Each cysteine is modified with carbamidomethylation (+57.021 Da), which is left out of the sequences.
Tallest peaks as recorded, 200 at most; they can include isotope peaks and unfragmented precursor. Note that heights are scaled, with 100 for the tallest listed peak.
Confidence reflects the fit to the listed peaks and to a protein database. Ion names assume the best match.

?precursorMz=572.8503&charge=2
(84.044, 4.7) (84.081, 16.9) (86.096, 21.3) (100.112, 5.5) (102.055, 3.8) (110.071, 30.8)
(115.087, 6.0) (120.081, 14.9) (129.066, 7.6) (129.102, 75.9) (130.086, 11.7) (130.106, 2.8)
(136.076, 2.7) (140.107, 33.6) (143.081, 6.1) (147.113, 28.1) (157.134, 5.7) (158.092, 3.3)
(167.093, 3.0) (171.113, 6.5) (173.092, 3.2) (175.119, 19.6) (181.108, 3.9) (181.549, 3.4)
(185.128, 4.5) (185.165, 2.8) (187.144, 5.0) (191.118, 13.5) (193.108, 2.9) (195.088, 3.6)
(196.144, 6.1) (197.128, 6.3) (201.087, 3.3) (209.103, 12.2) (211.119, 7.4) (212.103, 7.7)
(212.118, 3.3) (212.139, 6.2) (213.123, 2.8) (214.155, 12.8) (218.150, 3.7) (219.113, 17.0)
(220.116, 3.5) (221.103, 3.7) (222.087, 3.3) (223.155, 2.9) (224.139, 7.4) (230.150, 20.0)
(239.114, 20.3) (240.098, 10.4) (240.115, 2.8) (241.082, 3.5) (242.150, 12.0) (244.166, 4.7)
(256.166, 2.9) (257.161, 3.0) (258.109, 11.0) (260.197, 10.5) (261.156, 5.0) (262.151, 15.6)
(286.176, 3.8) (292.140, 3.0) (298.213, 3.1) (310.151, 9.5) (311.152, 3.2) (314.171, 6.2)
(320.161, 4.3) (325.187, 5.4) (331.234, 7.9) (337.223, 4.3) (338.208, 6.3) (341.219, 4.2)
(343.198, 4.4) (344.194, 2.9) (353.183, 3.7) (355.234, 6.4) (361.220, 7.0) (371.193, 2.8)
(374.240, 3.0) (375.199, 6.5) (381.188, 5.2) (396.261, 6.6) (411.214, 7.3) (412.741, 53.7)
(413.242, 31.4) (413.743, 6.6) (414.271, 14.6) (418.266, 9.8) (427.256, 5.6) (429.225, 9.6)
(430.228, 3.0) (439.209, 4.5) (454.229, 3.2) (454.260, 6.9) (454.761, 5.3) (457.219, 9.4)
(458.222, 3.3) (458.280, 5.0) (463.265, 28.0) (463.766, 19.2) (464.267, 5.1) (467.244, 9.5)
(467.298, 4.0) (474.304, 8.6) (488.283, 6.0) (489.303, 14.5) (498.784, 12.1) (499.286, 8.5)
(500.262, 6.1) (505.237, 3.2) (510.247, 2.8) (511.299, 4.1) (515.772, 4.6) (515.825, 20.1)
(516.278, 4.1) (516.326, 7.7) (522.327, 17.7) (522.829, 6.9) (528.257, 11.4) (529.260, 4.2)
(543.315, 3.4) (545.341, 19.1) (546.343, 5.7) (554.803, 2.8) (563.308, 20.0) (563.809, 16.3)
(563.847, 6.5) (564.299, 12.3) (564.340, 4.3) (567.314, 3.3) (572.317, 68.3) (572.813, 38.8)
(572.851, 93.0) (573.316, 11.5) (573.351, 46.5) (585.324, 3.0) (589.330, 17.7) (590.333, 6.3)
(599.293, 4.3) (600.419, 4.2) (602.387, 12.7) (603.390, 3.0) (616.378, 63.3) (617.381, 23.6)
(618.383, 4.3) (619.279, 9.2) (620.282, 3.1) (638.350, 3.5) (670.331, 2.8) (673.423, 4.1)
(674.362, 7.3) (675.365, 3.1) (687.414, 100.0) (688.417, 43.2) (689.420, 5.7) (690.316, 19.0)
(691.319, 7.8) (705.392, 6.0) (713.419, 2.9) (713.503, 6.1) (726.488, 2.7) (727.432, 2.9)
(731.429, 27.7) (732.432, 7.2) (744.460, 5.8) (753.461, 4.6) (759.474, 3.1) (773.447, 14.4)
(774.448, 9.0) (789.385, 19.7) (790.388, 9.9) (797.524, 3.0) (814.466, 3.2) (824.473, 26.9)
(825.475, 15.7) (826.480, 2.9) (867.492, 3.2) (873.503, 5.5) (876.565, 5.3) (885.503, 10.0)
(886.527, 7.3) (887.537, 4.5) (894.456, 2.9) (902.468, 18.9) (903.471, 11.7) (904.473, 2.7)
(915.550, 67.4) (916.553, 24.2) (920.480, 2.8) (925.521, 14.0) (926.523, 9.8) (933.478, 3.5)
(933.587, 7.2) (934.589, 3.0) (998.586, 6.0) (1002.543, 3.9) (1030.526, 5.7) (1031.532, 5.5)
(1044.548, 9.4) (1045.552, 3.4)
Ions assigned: 147.113 y1 +K, 260.197 y2 +L, 331.234 y3 +A, 418.266 y4 +S, 489.303 y5 +A, 602.387 y6 +L, 731.429 y7 +E, 915.550 y8 +K[Propionyl], 458.280 y8^2+, 522.327 y9^2+ +K, 230.150 b2 +TK, 414.271 b3 +K[Propionyl], 543.315 b4 +E, 727.432 b6 +LA, 814.466 b7 +S, 885.503 b8 +A, 998.586 b9 +L, 129.102 y1-H2O, 130.086 y1-NH3, 713.419 y7-H2O, 212.139 b2-H2O, 396.261 b3-H2O, 867.492 b8-H2O, 563.847 p-H2O^2+, 564.340 p-NH3^2+, 572.851 p^2+, 314.171 internal ELA, 343.198 internal LASA, 427.256 internal K[Propionyl]EL, 84.044 Imm-E-H2O, 84.081 Imm-K-NH3, 86.096 Imm-L/I, 102.055 Imm-E, 130.106 y1-H2O iso1, 522.829 y9^2+ iso1, 573.351 p^2+ iso1, 603.390 y6 iso1, 732.432 y7 iso1, 916.553 y8 iso1
Putative IDs:
- TKK[Propionyl]ELASALK	0.90
Molecular formula: C51H93N13O16
Calculated mass: 1143.6863 Da
Error: -0.2 ppm
Bond coverage: 9 of 9
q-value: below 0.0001
Neutral mass: 1143.686 Da

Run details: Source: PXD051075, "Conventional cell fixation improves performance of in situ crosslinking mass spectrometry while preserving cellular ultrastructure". The study covers Escherichia coli and Homo sapiens. Conditions of this sample: strain: A549; material: cells; treatment: 4% formaldehyde fixation; dose: 1 mM labeling reagent; time: 30 min labeling; medium: Ham's F-12K with 10% FBS. The proteins were cleaved with trypsin. Acquisition details: instrument Orbitrap Eclipse, fragmentation HCD.